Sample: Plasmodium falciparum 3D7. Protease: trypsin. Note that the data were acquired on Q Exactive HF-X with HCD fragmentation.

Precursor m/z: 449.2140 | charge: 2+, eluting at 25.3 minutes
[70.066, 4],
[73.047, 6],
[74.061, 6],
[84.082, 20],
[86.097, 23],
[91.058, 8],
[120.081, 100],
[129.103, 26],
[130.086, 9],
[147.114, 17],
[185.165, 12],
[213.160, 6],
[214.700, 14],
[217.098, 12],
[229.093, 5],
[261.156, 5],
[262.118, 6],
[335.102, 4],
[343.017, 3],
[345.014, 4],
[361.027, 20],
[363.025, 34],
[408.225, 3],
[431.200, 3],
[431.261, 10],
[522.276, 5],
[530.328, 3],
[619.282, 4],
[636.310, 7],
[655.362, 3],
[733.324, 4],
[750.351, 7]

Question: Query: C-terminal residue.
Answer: K = lysine.

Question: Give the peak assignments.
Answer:
y1 +K 147.114
y2 +N 261.156
y3 +F 408.225
y4 +N 522.276
y5 +N 636.310
y6 +N 750.351
b2 +FN 262.118
y1-H2O 129.103
y1-NH3 130.086
y5-NH3 619.282
y6-NH3 733.324
int. NN 229.093
immonium K-NH3 84.082
immonium F 120.081

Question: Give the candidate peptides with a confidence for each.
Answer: FNNNFNK
Confidence: confident
Other candidates: none close

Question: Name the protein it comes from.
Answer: Merozoite surface protein 1 (MSP1, Q8I0U8), residues 521 to 527.

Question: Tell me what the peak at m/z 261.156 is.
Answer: m/z: 261.156 | Ion: y2 | Description: the last 2 residues (NK), charge 1+